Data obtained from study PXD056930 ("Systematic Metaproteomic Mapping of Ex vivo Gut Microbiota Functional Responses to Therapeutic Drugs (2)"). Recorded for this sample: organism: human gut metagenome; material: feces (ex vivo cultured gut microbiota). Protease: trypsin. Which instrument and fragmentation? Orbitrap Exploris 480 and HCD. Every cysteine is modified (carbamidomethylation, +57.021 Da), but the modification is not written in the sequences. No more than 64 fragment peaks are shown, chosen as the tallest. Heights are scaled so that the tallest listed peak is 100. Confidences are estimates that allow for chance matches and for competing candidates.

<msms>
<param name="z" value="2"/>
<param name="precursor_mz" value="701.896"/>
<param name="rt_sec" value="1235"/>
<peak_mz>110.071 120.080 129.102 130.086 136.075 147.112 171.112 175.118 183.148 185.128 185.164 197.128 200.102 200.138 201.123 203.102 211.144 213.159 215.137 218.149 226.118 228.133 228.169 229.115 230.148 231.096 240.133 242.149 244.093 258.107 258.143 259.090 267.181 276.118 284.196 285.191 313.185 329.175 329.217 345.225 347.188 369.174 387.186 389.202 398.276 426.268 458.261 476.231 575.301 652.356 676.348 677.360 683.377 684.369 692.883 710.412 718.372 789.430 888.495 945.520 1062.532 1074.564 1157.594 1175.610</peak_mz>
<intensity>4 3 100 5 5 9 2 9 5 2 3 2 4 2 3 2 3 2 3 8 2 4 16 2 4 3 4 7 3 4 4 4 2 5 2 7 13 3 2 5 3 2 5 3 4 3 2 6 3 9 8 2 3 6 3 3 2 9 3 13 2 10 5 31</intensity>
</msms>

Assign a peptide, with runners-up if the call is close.
VKTEGVITVEEAK, probability 0.99

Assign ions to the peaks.
129.102 = y1-H2O+, 130.086 = y1-NH3+, 147.112 = y1+, 200.138 = y2-H2O+, 201.123 = y2-NH3+, 211.144 = b2-NH3+, 218.149 = y2+, 228.169 = b2+, 329.217 = b3+, 347.188 = y3+, 387.186 = TEGV internal, 458.261 = b4+, 476.231 = y4+, 575.301 = y5+, 652.356 = y12++, 676.348 = y6+, 692.883 = precursor-H2O++, 789.430 = y7+, 888.495 = y8+, 945.520 = y9+, 1074.564 = y10+, 1157.594 = y11-H2O+, 1175.610 = y11+

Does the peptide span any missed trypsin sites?
1, C-terminal to K2.

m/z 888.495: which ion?
Peak at m/z 888.495, assigned y8+: the last 8 residues (VITVEEAK), charge 1+.

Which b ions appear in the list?
b2, b3 and b4.